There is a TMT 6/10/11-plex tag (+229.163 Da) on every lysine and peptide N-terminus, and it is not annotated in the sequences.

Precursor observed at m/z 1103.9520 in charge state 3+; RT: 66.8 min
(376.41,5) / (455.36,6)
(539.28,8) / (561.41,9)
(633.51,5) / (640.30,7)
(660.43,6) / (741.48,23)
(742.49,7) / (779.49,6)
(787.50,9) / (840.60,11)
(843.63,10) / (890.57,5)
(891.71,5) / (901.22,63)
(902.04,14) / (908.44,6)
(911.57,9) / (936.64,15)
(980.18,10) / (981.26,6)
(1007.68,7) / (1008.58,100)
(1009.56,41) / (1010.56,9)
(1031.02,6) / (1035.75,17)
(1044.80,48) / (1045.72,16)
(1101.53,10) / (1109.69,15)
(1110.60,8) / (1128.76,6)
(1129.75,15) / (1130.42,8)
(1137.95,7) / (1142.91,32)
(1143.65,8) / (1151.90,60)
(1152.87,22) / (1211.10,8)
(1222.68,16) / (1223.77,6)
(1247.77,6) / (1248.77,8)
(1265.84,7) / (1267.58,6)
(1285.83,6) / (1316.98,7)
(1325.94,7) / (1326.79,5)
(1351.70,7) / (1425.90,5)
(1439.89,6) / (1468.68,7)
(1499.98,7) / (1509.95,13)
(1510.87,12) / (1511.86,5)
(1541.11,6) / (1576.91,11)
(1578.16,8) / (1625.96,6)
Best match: TFTVTEKPE(-h2o)VIDASELTPAVTTYK, weak, 40%; or TFTVTEKPEVID(-h2o)ASELTPAVTTYK, very weak, 15%; or T(-h2o)FTVTEKPEVIDASELTPAVTTYK, very weak, 15%; or TFT(-h2o)VTEKPEVIDASELTPAVTTYK, very weak, 10%
The doubt is over which residue is modified.
Measured neutral mass: 3308.834 Da
Peaks accounted for for the leading candidate:
m/z 376.41: y1
m/z 539.28: y2
m/z 640.30: y3
m/z 741.48: y4
m/z 840.60: y5
m/z 911.57: y6
m/z 1008.58: y7
m/z 1109.69: y8
m/z 1222.68: y9
m/z 1351.70: y10
m/z 1509.95: y12
m/z 1316.98: y20++
m/z 779.49: b5
m/z 908.44: b6
m/z 1265.84: b7
m/z 633.51: b7++
m/z 843.63: b11++
m/z 901.22: b12++
m/z 936.64: b13++
m/z 980.18: b14++
m/z 1044.80: b15++
m/z 1101.53: b16++
m/z 1151.90: b17++
m/z 561.41: b3-H2O
m/z 660.43: b4-H2O
m/z 890.57: b6-H2O
m/z 1247.77: b7-H2O
m/z 1248.77: b7-NH3
m/z 1035.75: b15-H2O++
m/z 1142.91: b17-H2O++
m/z 742.49: y4 iso1
m/z 1009.56: y7 iso1
m/z 1110.60: y8 iso1
m/z 1223.77: y9 iso1
m/z 1510.87: y12 iso1

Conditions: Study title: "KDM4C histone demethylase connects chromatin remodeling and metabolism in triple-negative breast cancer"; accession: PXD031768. Origin (species): Homo sapiens. Experimental condition: extract: KDM4C chromatin immunoprecipitation (RIME). The digest was prepared with trypsin. Instrument used: LTQ Orbitrap Velos. Fragmentation used: CID. Fragment tolerance: 0.5 m/z.